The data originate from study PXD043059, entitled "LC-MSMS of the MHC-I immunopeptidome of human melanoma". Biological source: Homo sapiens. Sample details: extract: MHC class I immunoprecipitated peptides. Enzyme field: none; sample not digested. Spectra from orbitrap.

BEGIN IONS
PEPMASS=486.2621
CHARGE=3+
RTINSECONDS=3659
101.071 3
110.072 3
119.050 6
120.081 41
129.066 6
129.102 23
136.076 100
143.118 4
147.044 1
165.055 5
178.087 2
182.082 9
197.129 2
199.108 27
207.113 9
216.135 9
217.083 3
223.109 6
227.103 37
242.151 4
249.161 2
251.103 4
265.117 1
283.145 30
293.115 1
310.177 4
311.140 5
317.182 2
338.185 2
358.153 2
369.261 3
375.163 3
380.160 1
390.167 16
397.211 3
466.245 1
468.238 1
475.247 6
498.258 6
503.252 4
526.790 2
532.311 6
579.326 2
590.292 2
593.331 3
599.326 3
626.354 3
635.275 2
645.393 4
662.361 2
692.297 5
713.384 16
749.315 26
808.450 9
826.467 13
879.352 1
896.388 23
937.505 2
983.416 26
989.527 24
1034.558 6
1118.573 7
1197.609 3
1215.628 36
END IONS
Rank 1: AGLPEYLSKTSKY [99%]
Formula: C67H105N15O21; Theoretical neutral mass: 1455.7609 Da; Explained intensity: 54%; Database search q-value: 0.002; Organism: Homo sapiens; Observed mass: 1455.764 Da
Ions assigned: 182.08 [y1], 310.18 [y2], 397.21 [y3], 199.11 [y3++], 498.26 [y4], 626.35 [y5], 713.38 [y6], 826.47 [y7], 989.53 [y8], 1118.57 [y9], 1215.63 [y10], 129.07 [b2], 242.15 [b3], 1197.61 [y10-H2O], 101.07 [a2], 216.14 [internal-SK], 227.10 [internal-PE], 265.12 [internal-EY-CO], 293.12 [internal-EY], 317.18 [internal-SKT], 390.17 [internal-PEY], 503.25 [internal-LPEY], 136.08 [imm. Y]